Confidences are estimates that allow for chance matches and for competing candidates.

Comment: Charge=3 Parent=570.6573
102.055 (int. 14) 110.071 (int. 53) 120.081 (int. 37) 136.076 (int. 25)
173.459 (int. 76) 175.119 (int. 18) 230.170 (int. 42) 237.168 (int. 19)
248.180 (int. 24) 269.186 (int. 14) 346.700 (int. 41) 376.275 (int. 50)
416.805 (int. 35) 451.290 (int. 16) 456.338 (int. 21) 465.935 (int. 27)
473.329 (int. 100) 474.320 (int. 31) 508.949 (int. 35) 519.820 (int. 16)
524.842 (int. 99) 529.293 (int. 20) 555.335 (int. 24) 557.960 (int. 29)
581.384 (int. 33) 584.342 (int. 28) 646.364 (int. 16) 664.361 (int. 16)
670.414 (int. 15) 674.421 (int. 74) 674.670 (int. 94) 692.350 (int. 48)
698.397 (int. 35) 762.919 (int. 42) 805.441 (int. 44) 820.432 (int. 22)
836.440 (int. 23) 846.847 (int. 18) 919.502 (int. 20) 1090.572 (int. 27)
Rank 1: [TMT6plex]-NQGYILDGFPK[TMT6plex]
Posterior probability: 99%
Calculated mass: 1708.9554 Da; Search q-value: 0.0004; Taxon: Homo sapiens; Residues whose order the peaks leave open: N1-G3, L6-G8
Interpreted peaks: 120.081 (F immonium) | 136.076 (Y immonium) | 230.170 (whole tag) | 237.168 (y2^2) | 376.275 (y1) | 473.329 (y2) | 529.293 (b3) | 664.361 (a4) | 692.350 (b4) | 805.441 (b5) | 1090.572 (b8)

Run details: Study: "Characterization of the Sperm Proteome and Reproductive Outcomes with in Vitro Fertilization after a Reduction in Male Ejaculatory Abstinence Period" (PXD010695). The origin of the sample is Homo sapiens. Experimental condition: material: sperm from semen; clinical group: normal. The proteins underwent trypsin digestion. The instrument was Orbitrap Fusion, and the fragmentation method was HCD.